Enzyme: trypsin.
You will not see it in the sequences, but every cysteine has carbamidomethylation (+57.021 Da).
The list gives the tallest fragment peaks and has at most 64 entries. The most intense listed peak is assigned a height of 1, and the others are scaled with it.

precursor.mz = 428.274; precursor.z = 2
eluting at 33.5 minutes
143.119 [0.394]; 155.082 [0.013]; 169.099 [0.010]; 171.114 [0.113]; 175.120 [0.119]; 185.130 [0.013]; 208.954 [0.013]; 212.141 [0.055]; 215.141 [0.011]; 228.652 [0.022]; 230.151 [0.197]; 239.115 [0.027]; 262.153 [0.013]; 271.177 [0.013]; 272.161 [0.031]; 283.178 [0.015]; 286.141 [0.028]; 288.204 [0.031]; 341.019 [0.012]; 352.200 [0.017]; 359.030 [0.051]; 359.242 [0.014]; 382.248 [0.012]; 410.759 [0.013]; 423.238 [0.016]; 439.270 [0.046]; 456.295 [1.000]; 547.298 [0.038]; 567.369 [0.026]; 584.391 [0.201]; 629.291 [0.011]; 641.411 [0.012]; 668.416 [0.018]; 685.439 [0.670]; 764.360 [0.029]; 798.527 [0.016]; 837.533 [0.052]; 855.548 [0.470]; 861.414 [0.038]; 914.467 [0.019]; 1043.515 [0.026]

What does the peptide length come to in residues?
The peptide is 8 residues long.

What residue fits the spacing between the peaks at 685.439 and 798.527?
Delta = 113.088; match: leucine or isoleucine (L/I) (residue mass 113.084).

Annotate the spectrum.
* 143.119 = a2
* 169.099 = internal-PA
* 171.114 = b2
* 175.120 = y1
* 185.130 = internal-AI
* 212.141 = internal-TK-18
* 215.141 = internal-IT
* 228.652 = y4^2
* 230.151 = internal-TK
* 271.177 = y2-17
* 272.161 = b3
* 288.204 = y2
* 359.242 = y3
* 382.248 = b4-18
* 439.270 = y4-17
* 456.295 = y4
* 567.369 = y5-17
* 584.391 = y5
* 668.416 = y6-17
* 685.439 = y6
* 798.527 = y7
* 855.548 = parent

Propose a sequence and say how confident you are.
#1 GITKPAIR, probability 99%

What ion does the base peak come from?
That's y4 at m/z 456.295, in other words the last 4 residues (PAIR), charge 1+.

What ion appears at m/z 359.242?
Peak at m/z 359.242, assigned y3: the last 3 residues (AIR), charge 1+.